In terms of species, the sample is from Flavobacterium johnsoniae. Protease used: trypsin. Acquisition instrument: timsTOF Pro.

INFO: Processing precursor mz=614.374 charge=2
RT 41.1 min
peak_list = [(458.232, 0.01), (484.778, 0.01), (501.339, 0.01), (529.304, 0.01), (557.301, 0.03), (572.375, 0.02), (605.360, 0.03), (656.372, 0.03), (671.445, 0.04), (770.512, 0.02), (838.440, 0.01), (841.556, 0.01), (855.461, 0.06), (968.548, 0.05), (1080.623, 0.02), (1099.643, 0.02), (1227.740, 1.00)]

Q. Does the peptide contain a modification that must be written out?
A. No, none to report.

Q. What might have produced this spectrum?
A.
1. KGSNAVVAQLIK [99%]

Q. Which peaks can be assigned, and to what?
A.
* 458.23 = b5+
* 484.78 = b10++
* 501.34 = y4+
* 529.30 = a6+
* 557.30 = b6+
* 572.38 = y5+
* 605.36 = precursor-H2O++
* 656.37 = b7+
* 671.45 = y6+
* 770.51 = y7+
* 838.44 = b9-NH3+
* 841.56 = y8+
* 855.46 = b9+
* 968.55 = b10+
* 1099.64 = y11+
* 1227.74 = precursor+